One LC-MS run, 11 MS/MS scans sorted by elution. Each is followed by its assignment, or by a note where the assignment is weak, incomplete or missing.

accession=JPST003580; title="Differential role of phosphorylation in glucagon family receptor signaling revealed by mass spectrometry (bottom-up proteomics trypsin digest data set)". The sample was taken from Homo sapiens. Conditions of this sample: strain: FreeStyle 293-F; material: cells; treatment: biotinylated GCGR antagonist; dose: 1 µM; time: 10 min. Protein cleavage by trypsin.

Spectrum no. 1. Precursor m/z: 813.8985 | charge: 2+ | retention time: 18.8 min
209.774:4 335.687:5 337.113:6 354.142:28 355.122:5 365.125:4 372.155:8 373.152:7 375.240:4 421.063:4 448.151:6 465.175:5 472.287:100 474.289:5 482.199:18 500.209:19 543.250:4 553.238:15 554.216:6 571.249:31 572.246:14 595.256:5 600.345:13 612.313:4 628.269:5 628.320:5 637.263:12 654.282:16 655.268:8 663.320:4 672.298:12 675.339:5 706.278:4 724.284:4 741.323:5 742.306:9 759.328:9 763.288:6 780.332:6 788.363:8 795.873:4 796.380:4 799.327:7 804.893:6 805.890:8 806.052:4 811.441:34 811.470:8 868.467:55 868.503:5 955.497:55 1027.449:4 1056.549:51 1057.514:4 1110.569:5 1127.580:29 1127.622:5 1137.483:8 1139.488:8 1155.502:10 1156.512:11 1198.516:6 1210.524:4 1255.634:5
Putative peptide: ENQQATSGPNQPSVR[+14.0157]
Estimated probability: 0.85
Elemental formula: C65H107N23O26 | Calculated mass: 1625.7758 Da | Source protein: Y-box-binding protein 3 (YBX3, P16989) | Residues the ladder does not order: E1-Q3, P9-N10, S13-R15
Ions assigned:
b3-18 354.142
b3-17 355.122
b3 372.155
y3 375.240
y4 472.287
b4-18 482.199
b4 500.209
a5 543.250
b5-18 553.238
b5-17 554.216
b5 571.249
y5 600.345
y12(2+) 628.320
b6-18 654.282
b6-17 655.268
b6 672.298
b7-18 741.323
b7-17 742.306
b7 759.328
b8-17 799.327
p-18(2+) 804.893
y7 811.441
y8 868.467
y9 955.497
b10 1027.449
y10 1056.549
y11-17 1110.569
y11 1127.580
b11-18 1137.483
b11 1155.502
b11 13C 1156.512
y12 1255.634

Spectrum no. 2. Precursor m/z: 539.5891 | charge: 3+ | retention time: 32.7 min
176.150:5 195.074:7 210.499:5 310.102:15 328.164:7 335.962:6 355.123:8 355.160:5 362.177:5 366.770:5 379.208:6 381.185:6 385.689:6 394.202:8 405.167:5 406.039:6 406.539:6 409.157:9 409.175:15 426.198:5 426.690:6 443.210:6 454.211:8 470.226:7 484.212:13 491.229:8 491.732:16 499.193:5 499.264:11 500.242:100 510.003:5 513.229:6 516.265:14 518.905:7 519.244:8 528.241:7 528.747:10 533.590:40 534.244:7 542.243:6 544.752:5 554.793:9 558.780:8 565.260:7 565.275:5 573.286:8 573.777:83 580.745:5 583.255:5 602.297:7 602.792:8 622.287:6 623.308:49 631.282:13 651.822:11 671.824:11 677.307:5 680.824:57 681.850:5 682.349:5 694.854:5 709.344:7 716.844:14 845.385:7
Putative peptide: [+57.0215]-QADVFPDRDHFGR
Estimated probability: 0.75
Ions assigned:
b3-17 355.123
y3 379.208
y6-17(2+) 385.689
y6(2+) 394.202
internal PDRD 484.212
y8-17(2+) 491.732
y8(2+) 500.242
y4 516.265
p-18(3+) 533.590
b9-18(2+) 542.243
y9-17(2+) 565.260
y9(2+) 573.777
y10(2+) 623.308
y11-18(2+) 671.824
y11(2+) 680.824

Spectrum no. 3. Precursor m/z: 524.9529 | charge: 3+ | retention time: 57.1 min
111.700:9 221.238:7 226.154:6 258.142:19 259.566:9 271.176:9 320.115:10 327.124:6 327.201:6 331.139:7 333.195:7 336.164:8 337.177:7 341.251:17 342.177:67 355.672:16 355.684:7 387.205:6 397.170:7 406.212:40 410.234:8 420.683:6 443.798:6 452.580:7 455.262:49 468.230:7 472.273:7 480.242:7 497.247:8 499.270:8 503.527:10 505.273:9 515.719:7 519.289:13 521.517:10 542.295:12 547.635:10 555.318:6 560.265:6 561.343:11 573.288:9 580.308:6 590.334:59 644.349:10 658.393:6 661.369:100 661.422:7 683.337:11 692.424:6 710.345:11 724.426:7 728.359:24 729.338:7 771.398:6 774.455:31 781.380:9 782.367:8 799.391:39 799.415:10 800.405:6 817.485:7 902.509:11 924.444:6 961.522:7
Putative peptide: [+57.0215]-VGQLSEGAIAAIMQK
Estimated probability: 0.75
Ions assigned:
y2-17 258.142
internal AIAA 327.201
b3 342.177
internal AAIM 387.205
y3 406.212
b4 455.262
b5 542.295
y5 590.334
y6-17 644.349
y6 661.369
b7-18 710.345
b7 728.359
a8 771.398
y7 774.455
b8-18 781.380
b8-17 782.367
b8 799.391
y9 902.509

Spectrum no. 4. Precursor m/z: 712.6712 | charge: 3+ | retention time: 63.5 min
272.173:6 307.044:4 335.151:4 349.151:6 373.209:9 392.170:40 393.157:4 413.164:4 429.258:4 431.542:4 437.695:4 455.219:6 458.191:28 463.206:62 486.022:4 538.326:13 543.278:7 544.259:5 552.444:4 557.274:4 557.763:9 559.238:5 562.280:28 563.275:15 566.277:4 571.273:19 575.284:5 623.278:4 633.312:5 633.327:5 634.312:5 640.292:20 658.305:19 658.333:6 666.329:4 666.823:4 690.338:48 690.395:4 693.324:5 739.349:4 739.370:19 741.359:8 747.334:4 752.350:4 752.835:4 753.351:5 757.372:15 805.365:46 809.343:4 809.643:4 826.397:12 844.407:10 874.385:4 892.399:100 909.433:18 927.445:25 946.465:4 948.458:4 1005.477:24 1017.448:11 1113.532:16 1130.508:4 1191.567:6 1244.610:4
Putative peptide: [+57.0215]-IGDDLSVSTWLSDGAVAGC[+57.0215]R
Estimated probability: 0.65
Ions assigned:
y2 335.151
y3 392.170
y9-18(2+) 437.695
b4 458.191
y4 463.206
a5 543.278
y5 562.280
b5 571.273
y6 633.312
b6-18 640.292
b6 658.305
y7 690.338
b7-18 739.370
b7 757.372
y8 805.365
b8-18 826.397
b8 844.407
y9-18 874.385
y9 892.399
b9-18 927.445
y10 1005.477
b10-18 1113.532
y11 1191.567
b11 1244.610

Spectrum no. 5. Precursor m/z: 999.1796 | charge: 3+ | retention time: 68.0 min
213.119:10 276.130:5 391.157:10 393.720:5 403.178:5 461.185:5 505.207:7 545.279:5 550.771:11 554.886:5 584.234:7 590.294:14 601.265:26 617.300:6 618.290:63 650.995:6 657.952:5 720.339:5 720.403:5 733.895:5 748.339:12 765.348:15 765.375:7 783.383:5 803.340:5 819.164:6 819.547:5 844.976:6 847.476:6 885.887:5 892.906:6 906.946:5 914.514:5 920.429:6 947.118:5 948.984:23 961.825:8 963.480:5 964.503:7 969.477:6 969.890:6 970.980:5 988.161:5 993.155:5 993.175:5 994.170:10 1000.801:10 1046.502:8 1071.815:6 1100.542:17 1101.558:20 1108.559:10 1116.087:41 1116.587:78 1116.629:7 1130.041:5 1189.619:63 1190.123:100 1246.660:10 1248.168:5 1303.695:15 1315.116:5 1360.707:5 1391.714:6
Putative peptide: N[+0.9840]FQNIFPPSATLHLSNIPPSVSEEDLK
Estimated probability: 0.65
Not ruled out: NFQN[+0.9840]IFPPSATLHLSNIPPSVSEEDLK [0.15]; NFQ[+0.9840]NIFPPSATLHLSNIPPSVSEEDLK [0.10]
Source protein: Polypyrimidine tract-binding protein 1 (PTBP1, P26599)
Ions assigned, taking the likeliest candidate:
b3 391.157
b4 505.207
y10(2+) 550.771
a5 590.294
b5-17 601.265
b5 618.290
y6 720.339
b6-17 748.339
b6 765.348
p-18(3+) 993.175
b9 1046.502
y10 1100.542
y21(2+) 1116.087
y21(2+) 13C 1116.587
y22(2+) 1189.619
y22(2+) 13C 1190.123

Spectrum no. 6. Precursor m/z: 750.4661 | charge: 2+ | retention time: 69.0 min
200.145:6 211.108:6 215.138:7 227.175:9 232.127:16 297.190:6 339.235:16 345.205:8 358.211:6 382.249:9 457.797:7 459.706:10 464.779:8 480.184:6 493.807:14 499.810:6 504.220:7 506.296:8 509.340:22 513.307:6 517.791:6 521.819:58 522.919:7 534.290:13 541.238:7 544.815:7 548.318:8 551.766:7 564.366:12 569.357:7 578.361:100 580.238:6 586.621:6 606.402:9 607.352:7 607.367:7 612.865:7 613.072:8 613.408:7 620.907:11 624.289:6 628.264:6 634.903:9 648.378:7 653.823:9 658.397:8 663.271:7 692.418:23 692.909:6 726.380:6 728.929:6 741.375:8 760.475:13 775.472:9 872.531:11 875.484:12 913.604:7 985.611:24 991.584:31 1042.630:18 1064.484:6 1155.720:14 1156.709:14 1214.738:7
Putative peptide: [+57.0215]-IPLKPPPLELLNV
Estimated probability: 0.55
Ions assigned:
internal LL 227.175
y2 232.127
b4 509.340
b9-17(2+) 513.307
b9(2+) 521.819
internal PPPLE 534.290
b10-18(2+) 569.357
b10(2+) 578.361
b5 606.402
b11(2+) 634.903
b8 913.604
y9 991.584
b9 1042.630
b10 1155.720
y11-18 1214.738

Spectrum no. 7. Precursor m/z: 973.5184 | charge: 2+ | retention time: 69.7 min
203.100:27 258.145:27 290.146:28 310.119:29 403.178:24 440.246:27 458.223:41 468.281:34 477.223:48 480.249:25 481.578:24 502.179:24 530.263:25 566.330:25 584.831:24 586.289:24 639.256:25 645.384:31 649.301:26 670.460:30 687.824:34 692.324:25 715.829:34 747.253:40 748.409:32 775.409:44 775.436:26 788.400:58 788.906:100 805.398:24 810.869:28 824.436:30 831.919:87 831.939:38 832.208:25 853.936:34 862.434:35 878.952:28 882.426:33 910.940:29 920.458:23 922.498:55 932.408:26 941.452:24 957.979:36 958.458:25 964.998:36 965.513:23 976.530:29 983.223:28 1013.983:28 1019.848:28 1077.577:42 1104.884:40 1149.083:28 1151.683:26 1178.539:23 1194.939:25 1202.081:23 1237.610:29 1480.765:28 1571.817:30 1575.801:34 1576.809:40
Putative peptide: GILSPSSDLTLSSVLWDR
Estimated probability: 0.65
Ions assigned:
y2 290.146
b5 468.281
y6 775.409
y14(2+) 788.400
y14(2+) 13C 788.906
y15(2+) 831.919
y7 862.434
p-17(2+) 964.998
y14 1575.801
y14 13C 1576.809

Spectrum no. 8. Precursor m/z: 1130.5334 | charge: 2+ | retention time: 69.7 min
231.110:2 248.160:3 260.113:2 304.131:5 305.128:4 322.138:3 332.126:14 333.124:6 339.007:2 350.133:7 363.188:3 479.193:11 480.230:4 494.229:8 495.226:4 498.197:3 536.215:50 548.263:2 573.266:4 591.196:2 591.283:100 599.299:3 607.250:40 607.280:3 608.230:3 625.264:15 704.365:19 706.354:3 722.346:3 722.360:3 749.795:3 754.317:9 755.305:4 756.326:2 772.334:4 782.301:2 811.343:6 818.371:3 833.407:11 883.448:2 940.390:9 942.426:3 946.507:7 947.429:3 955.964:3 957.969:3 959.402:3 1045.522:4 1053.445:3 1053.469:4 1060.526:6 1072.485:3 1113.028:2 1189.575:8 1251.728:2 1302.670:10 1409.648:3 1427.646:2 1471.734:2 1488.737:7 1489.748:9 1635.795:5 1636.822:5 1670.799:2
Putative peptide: E[+57.0215]YFGAFGEIENIELPMDTK
Estimated probability: 0.35
Not ruled out: [+57.0215]-EYFGAFGEIENIELPMDTK [0.10]
Ions assigned, taking the likeliest candidate:
y2 248.160
a2 322.138
b2-18 332.126
b2 350.133
y3 363.188
b3-18 479.193
y4 494.229
b4-18 536.215
y5-18 573.266
y5 591.283
b5-18 607.250
b5 625.264
y6 704.365
b6-18 754.317
b6 772.334
b7-18 811.343
y7 833.407
b8-18 940.390
y17(2+) 955.964
b9-18 1053.469
y9 1060.526
y10 1189.575
y11 1302.670
b12-18 1409.648
b12 1427.646
y13 1488.737
y13 13C 1489.748
y14 1635.795

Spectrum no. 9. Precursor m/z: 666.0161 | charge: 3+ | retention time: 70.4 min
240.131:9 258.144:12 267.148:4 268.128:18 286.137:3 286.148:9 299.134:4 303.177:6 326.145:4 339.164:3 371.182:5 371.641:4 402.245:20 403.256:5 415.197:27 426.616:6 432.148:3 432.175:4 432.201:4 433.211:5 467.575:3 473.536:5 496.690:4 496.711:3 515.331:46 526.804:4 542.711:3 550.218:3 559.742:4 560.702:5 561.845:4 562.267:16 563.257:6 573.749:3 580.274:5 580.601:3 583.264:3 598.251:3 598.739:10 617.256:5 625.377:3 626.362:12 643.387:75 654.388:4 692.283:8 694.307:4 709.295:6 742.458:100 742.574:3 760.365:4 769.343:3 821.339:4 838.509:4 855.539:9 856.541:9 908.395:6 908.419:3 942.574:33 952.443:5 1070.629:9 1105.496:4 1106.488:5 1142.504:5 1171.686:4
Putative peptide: [+57.0215]-EVFFMNTQSIVQLVQR
Estimated probability: 0.35
Not ruled out: E[+57.0215]VFFMNTQSIVQLVQR [0.20]
Ions assigned, taking the likeliest candidate:
a2 258.144
b2-18 268.128
b2 286.137
y2-17 286.148
y2 303.177
y3 402.245
b3-18 415.197
b3 433.211
y4 515.331
b4-18 562.267
b4 580.274
y5-17 626.362
y5 643.387
y6 742.458
y7-17 838.509
y7 855.539
y7 13C 856.541
b7-18 908.395
y8 942.574
y9 1070.629
y10 1171.686

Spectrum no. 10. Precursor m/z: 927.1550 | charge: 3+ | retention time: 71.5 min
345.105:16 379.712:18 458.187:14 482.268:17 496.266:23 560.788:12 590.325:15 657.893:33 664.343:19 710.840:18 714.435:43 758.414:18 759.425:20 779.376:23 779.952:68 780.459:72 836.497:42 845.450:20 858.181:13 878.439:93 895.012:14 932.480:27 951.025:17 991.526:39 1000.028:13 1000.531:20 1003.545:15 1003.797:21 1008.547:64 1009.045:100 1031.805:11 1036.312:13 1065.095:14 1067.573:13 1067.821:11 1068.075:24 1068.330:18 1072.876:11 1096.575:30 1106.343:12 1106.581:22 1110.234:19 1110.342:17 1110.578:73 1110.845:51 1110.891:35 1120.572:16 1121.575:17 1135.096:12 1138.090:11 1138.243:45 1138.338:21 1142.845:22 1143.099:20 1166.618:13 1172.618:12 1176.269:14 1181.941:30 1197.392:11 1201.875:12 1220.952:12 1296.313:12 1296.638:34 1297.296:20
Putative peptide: no reliable match

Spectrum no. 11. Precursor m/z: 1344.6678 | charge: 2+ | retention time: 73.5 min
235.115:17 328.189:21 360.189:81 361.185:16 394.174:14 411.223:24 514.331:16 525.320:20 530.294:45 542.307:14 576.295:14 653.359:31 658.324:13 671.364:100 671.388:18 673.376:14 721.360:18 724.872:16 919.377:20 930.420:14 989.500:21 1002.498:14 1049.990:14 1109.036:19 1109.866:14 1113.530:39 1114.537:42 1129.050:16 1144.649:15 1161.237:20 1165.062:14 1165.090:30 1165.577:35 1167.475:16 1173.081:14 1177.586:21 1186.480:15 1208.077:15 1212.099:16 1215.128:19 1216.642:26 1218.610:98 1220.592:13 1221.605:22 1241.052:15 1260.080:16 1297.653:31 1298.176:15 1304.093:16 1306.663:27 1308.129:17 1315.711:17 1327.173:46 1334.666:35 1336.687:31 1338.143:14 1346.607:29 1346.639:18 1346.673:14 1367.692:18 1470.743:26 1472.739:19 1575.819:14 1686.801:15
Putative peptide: LDVTIEPSEEPLFPADELYGIVGAN
Estimated probability: 0.85
Elemental formula: C122H186N26O42 | Calculated mass: 2687.3218 Da | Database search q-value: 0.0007 | Source protein: Methylcrotonoyl-CoA carboxylase beta chain, mitochondrial (MCCC2, Q9HCC0) | Residues the ladder does not order: L1-V3, T4-E6, P7-E10, P11-F13, P14-Y19, G20-I21, V22-N25
Ions assigned:
b3 328.189
y4 360.189
b4-18 411.223
y6 530.294
b6-18 653.359
b6 671.364
b10 1113.530
b10 13C 1114.537
y12 1218.610
b13 1470.743
y15 1575.819